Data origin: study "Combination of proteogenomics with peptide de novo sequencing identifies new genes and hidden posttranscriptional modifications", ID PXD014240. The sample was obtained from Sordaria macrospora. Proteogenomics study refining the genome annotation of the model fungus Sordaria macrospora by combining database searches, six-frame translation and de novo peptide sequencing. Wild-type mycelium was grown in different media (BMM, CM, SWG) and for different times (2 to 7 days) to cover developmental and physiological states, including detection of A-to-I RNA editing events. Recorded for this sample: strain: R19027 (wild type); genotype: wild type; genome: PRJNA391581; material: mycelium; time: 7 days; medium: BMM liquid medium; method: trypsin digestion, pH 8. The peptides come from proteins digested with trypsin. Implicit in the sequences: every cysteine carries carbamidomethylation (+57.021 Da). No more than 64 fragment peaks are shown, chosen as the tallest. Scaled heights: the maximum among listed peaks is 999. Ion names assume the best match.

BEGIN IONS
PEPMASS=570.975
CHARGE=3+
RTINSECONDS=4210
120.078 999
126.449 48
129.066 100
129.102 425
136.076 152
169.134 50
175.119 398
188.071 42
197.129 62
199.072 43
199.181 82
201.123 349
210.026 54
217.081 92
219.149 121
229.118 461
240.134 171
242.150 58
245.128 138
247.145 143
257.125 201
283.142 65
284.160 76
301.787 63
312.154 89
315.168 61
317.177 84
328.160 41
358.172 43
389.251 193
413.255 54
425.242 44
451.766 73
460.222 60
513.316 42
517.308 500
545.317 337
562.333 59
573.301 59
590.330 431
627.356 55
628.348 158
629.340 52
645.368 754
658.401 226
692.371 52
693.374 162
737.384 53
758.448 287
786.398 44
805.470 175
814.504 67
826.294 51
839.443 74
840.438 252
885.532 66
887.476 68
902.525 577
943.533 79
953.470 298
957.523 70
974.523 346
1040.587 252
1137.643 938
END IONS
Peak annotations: 175.119 y1 +R; 389.251 y3 +TL; 517.308 y4 +Q; 645.368 y5 +Q; 758.448 y6 +L; 974.523 y8 +SE; 590.330 b5; 953.470 b8 +FSE; 627.356 y5-H2O; 460.222 b4-NH3; 573.301 b5-NH3; 562.333 a5; 315.168 SNI internal; 358.172 QQT internal; 120.078 immonium F
Best candidate: KFSNIFSELQQTLR, 0.99
PTMs: none
Calculated mass: 1709.9101 Da
Bonds covered: 7 of 13
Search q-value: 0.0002
Protein match: Phospho-2-dehydro-3-deoxyheptonate aldolase (SMACR_04834, A0A8S8ZV66)
Protein's organism: Sordaria macrospora
Measured neutral mass: 1709.903 Da
Order not shown by the fragments: K1-I5, S7-E8, T12-L13